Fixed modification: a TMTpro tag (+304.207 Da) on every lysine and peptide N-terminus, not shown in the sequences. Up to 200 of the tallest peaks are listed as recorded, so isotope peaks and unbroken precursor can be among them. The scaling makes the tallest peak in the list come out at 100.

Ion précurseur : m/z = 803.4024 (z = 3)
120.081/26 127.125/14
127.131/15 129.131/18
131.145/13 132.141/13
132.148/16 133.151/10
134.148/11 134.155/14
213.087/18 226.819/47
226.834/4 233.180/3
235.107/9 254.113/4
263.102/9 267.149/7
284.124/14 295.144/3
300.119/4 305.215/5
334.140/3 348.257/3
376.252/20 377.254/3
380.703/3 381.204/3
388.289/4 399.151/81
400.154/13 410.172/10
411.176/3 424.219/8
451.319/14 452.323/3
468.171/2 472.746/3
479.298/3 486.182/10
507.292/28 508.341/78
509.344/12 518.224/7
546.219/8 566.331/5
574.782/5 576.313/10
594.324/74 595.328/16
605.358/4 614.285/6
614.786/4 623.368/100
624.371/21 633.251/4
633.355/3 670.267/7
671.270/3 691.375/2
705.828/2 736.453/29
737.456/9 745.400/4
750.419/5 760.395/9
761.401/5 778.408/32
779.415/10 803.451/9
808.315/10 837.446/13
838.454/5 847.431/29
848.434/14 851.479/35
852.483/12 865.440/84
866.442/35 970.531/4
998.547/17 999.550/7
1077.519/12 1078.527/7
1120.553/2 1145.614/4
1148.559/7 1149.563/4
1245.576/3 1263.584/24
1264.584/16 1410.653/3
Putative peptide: AMSPSSPDADFFDIDGK (prob. 0.99)
Mods: only the fixed ones
Formula: C94[13C]14H164N20[15N]4O35S
Error: -0.4 ppm
Share of listed intensity explained: 88%
Species: Bdellovibrio bacteriovorus
Peaks accounted for: 451.319: y1, 508.341: y2, 623.368: y3, 736.453: y4, 851.479: y5, 998.547: y6, 1145.614: y7, 376.252: b1, 507.292: b2, 594.324: b3, 691.375: b4, 778.408: b5, 865.440: b6, 1077.519: b8, 1148.559: b9, 1263.584: b10, 1410.653: b11, 605.358: y3-H2O, 576.313: b3-H2O, 760.395: b5-H2O, 847.431: b6-H2O, 1245.576: b10-H2O, 348.257: a1, 479.298: a2, 566.331: a3, 750.419: a5, 837.446: a6, 213.087: internal PD, 235.107: internal DF-CO, 263.102: internal DF, 267.149: internal FF-CO, 284.124: internal PDA, 295.144: internal FF, 300.119: internal SPD, 334.140: internal ADF, 399.151: internal PDAD, 410.172: internal DFF, 546.219: internal PDADF, 120.081: imm. F, 305.215: whole tag, 127.125: reporter, 127.131: reporter, 129.131: reporter, 131.145: reporter, 132.141: reporter, 132.148: reporter, 133.151: reporter, 134.148: reporter, 134.155: reporter, 377.254: b1+i, 400.154: internal PDAD+i, 411.176: internal DFF+i, 452.323: y1+i, 509.344: y2+i, 595.328: b3+i, 624.371: y3+i, 737.456: y4+i, 761.401: b5-H2O+i, 779.415: b5+i, 838.454: a6+i, 848.434: b6-H2O+i, 852.483: y5+i, 866.442: b6+i, 999.550: y6+i, 1078.527: b8+i, 1149.563: b9+i, 1264.584: b10+i

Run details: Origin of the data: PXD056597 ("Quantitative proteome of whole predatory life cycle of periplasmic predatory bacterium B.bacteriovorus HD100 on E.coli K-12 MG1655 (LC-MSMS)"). Taxonomy: Bdellovibrio bacteriovorus HD100. Experimental condition: strain: HD100 and K-12 MG1655; material: cell pellet; genotype: wild type; medium: Ca/HEPES buffer. Digested with trypsin. Recorded on Orbitrap Fusion Lumos.